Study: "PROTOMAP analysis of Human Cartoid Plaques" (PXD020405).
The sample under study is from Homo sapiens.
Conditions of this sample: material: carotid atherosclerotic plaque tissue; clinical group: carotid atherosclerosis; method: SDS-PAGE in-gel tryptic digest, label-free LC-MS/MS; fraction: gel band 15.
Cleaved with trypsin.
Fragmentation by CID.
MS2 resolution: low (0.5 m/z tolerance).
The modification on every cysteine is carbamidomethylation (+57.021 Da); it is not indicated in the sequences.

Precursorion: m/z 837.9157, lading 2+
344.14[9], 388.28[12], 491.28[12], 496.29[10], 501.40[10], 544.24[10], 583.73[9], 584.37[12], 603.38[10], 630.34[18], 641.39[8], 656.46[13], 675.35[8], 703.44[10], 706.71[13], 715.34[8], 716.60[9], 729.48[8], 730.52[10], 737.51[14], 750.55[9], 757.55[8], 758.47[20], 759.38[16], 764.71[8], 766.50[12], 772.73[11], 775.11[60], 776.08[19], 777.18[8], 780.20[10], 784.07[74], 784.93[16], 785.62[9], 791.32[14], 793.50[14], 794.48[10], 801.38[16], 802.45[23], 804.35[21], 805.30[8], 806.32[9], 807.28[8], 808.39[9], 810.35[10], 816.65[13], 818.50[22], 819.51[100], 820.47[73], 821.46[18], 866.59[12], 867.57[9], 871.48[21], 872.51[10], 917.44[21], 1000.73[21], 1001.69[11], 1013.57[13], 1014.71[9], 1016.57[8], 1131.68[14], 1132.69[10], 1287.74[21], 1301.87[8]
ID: DEEK(+42.01)MELQEIQLK (prob. 45%) / DEEK(+42.01)MEIQEIQLK (prob. 45%)
Explained peaks under the best match: 388.28 y3, 501.40 y4, 544.24 b4, 630.34 y5, 675.35 b5, 758.47 y6, 764.71 b12^2+, 804.35 b6, 805.30 b6 13C, 871.48 y7, 872.51 y7 13C, 917.44 b7, 1000.73 y8, 1001.69 y8 13C, 1131.68 y9, 1132.69 y9 13C, 1287.74 b10, 1301.87 y10